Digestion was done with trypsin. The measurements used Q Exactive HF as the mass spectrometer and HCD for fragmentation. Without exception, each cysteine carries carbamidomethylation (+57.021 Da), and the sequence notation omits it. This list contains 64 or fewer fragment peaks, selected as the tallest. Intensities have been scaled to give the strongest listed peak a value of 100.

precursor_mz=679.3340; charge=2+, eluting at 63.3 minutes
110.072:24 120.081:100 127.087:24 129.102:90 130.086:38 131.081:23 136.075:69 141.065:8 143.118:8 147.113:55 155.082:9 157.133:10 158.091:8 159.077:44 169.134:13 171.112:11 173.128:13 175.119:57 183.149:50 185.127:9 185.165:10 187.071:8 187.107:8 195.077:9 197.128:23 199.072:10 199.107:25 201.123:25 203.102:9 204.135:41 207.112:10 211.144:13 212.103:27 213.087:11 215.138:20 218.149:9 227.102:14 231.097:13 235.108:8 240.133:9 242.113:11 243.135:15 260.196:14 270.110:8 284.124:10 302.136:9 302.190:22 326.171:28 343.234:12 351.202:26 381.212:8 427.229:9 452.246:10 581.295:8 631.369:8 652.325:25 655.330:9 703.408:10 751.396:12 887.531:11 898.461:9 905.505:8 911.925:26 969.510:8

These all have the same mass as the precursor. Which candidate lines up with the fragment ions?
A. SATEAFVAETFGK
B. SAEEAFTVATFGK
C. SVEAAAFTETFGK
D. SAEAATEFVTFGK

SATEAFVAETFGK, listed as A. Matched b and y ions stand at 10 for A, 5 for B, 6 for C and 5 for D.

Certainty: high, 99%
Marked peaks: 120.081 F immonium, 129.102 y1-18, 147.113 y1, 159.077 b2, 204.135 y2, 130.086 y1-17, 351.202 y3, 652.325 y6, 131.081 a2, 751.396 y7, 242.113 b3-18, 284.124 int(ATE-18), 452.246 y4, 898.461 y8, 302.136 int(ATE), 581.295 y5, 141.065 b2-18, 187.107 y2-17, 969.510 y9